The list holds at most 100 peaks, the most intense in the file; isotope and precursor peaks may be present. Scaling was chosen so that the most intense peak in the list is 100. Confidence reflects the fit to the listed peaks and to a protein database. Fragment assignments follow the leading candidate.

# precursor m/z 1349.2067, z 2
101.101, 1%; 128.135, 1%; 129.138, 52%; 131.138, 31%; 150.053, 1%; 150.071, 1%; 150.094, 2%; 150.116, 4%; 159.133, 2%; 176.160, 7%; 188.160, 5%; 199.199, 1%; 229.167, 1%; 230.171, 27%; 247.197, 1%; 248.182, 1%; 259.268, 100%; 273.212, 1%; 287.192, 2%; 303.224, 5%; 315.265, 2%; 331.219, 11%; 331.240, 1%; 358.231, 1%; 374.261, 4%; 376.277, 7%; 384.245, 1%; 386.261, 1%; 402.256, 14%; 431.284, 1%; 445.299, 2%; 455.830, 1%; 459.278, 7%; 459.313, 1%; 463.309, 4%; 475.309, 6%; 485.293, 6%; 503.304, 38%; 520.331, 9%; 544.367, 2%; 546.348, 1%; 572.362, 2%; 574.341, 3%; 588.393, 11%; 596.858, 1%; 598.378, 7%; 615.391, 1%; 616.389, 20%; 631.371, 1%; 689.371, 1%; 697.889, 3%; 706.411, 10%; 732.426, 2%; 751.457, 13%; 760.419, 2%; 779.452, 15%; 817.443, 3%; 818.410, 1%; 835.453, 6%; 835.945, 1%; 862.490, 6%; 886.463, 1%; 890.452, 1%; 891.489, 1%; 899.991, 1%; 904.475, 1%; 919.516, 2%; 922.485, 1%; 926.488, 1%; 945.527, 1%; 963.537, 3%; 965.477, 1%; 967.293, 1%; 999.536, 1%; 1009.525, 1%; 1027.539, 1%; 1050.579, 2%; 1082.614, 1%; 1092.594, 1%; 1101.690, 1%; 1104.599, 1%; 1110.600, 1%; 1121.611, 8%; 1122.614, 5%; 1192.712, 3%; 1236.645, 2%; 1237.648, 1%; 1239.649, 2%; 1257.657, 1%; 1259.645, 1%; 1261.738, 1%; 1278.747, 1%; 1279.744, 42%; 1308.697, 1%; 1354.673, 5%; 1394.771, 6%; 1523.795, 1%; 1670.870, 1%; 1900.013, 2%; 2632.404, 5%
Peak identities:
mz,ion
376.277,y1
463.309,y2
520.331,y3
706.411,y4
835.453,y5
1192.712,y6
1279.744,y7
1394.771,y8
697.889,y8++
1670.870,y10
886.463,y11++
331.219,b1
402.256,b2
503.304,b3
616.389,b4
779.452,b5
926.488,b6
1027.539,b7
445.299,y2-H2O
817.443,y5-H2O
1261.738,y7-H2O
384.245,b2-H2O
485.293,b3-H2O
598.378,b4-H2O
862.490,b6-CH4SO
963.537,b7-CH4SO
1009.525,b7-H2O
1110.600,b8-CH4SO
1239.649,b9-CH4SO
1354.673,b10-CH4SO
303.224,a1
374.261,a2
475.309,a3
588.393,a4
751.457,a5
999.536,a7
574.341,int. SK[TMT6plex]E
689.371,int. EN[Deamidated]SK[TMT6plex]
760.419,int. SK[TMT6plex]EW
230.171,tag ion
128.135,reporter ion
129.138,reporter ion
131.138,reporter ion
Top candidate: [TMT6plex]-TATIYM[Oxidation]TFEN[Deamidated]SK[TMT6plex]EWGSK[TMT6plex] (almost certain, 99%)
Mods: a TMT 6/10/11-plex tag on the N-terminus, oxidation on M6, deamidation on N10, a TMT 6/10/11-plex tag on K12 and a TMT 6/10/11-plex tag on K17; Chemical formula: C113[13C]12H192N23[15N]3O37S; Theoretical neutral mass: 2696.3976 Da; Mass error: +0.5 ppm; Bond coverage: 15 of 16; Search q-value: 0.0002; Precursor neutral mass: 2696.399 Da

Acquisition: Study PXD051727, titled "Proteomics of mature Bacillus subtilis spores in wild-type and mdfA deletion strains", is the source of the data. Derived from Bacillus subtilis PY79. The sample: strain: PY79; material: mature spores; extract: high pH reversed-phase peptide fraction; fraction: 5. The proteins had been digested by trypsin. Mass spectrometer used: Orbitrap Fusion.